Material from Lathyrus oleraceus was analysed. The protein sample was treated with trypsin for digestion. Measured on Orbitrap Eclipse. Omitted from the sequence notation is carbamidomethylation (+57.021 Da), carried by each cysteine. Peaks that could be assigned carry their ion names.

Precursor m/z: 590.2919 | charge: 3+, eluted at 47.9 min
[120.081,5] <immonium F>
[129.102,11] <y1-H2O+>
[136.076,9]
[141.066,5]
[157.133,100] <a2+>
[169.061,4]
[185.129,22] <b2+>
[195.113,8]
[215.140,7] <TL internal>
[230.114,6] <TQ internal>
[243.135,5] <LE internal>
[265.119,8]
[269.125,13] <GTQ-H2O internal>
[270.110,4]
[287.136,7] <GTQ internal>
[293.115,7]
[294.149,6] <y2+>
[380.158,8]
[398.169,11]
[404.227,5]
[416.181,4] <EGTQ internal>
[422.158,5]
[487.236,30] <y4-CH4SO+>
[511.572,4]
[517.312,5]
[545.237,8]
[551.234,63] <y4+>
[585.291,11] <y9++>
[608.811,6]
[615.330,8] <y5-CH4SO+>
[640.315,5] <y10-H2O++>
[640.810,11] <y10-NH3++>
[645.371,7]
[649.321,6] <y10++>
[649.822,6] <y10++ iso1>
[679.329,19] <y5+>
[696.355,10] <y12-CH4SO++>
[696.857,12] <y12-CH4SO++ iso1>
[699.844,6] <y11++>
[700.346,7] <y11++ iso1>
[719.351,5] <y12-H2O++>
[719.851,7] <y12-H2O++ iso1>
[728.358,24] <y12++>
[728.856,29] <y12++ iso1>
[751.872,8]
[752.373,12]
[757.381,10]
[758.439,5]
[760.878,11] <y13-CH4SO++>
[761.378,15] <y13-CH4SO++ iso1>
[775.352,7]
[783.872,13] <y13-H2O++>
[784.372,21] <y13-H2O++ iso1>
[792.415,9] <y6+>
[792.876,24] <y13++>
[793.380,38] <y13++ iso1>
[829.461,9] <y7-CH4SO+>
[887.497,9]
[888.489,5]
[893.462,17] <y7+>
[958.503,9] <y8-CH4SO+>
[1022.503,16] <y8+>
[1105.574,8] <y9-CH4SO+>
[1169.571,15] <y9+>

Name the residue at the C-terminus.
Lysine (K)

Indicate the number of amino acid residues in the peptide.
Residue count: 15.

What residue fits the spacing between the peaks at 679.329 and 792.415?
The observed gap, 113.086, agrees with the residue mass of leucine or isoleucine (L/I), 113.084.

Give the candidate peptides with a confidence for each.
ALEGTQFETLKPCM(ox)K (0.99)

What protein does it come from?
Large ribosomal subunit protein uL10c (KIW84_040229, A0A9D4X4R9, Pisum sativum), residues 114 to 128.

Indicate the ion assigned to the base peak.
m/z 157.133 = a2+; the first 2 residues (AL), charge 1+, minus CO.

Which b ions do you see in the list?
b2.

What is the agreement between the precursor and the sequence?
We calculate m/z 590.2918, so the error is +0.2 ppm.